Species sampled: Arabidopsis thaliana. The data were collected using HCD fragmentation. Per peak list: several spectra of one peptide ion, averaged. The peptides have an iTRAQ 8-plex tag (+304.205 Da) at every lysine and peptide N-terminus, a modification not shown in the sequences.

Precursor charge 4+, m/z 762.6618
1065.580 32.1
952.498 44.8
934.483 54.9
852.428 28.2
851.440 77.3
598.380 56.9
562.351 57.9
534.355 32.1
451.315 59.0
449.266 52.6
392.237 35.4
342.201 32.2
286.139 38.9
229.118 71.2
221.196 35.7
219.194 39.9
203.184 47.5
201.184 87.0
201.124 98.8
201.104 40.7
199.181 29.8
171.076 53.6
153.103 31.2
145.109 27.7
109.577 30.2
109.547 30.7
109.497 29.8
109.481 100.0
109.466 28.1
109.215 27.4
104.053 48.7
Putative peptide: SGLSSDTLLDILDLGAMTNPMFK
How sure: probable, 90%
Close rivals: -
Mods: only the fixed ones; Formula: C120[13C]14H223N31[15N]2O42S2; Backbone bonds with an ion: 8 of 22; Protein match: Glyoxylate/succinic semialdehyde reductase 1 (GLYR1, Q9LSV0); Position in protein: 194-216; Taxon: Arabidopsis thaliana; Stretches of unproven order: S4-D6, L9-M21
Identified fragments: 451.315 (y1), 598.380 (y2), 392.237 (b1), 449.266 (b2), 562.351 (b3), 851.440 (b6), 952.498 (b7), 1065.580 (b8), 934.483 (b7-H2O), 534.355 (a3), 286.139 (int. DLG), 342.201 (int. LLD), 104.053 (imm M)